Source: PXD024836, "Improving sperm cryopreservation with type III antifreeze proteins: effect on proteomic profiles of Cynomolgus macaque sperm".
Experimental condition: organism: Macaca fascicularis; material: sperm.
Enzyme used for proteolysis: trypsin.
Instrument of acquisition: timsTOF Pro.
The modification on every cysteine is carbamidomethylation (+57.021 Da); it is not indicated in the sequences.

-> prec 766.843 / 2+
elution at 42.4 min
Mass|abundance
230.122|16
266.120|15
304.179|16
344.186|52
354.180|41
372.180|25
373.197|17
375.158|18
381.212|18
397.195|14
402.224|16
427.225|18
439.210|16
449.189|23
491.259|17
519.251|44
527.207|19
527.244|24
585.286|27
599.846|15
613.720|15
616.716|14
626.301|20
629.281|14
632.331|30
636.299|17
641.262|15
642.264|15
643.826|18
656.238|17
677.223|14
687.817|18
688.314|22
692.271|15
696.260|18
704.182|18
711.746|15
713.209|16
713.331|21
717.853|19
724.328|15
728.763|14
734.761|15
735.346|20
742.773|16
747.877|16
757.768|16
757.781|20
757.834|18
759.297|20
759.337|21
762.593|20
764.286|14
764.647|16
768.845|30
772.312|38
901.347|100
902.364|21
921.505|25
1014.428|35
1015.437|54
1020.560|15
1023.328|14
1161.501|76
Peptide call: SAGGVFIEMDSYEK, probability 0.90
Modified residues: none | Molecular formula: C67H101N15O24S | Bond coverage: 7 of 13 | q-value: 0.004
Peak labels:
y7 901.35
y9 1161.50
a5 344.19
b6 519.25
b5-H2O 354.18
y6 772.31
y8 1014.43
b7 632.33
b5 372.18
y12++ iso1 688.31
prec-H2O++ 757.83
y12++ 687.82
y3 439.21
y5 641.26